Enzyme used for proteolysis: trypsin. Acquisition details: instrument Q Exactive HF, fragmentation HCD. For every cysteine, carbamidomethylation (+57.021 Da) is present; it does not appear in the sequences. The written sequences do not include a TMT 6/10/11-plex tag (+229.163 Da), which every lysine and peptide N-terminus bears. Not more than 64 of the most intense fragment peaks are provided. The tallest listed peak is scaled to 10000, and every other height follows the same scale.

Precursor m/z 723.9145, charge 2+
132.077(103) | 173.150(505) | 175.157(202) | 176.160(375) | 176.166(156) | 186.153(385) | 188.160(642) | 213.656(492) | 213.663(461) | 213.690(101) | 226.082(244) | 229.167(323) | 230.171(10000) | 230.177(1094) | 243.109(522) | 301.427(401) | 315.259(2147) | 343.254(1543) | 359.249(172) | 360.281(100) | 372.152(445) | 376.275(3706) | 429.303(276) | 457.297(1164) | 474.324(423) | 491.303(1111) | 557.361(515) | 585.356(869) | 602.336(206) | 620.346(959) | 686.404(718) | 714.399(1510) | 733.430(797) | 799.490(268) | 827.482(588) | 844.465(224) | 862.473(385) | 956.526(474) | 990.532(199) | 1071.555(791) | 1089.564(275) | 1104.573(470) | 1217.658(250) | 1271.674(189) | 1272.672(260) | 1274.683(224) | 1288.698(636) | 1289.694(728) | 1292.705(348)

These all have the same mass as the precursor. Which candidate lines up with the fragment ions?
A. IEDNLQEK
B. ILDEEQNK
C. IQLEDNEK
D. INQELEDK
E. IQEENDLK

Choose D, INQELEDK. The matched b and y ions number 4 for A, 4 for B, 4 for C, 14 for D and 4 for E.

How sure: 0.99
Assigned peaks: y1 +K (376.275); y2 +D (491.303); y3 +E (620.346); y4 +L (733.430); y5 +E (862.473); y6 +Q (990.532); y7 +N (1104.573); b1 +I (343.254); b2 +N (457.297); b3 +Q (585.356); b4 +E (714.399); b5 +L (827.482); b6 +E (956.526); b7 +D (1071.555); y1-17 (359.249); y3-18 (602.336); y5-18 (844.465); a1 (315.259); a2 (429.303); a3 (557.361); a4 (686.404); a5 (799.490); NQ internal (243.109); NQE internal (372.152); whole tag (230.171)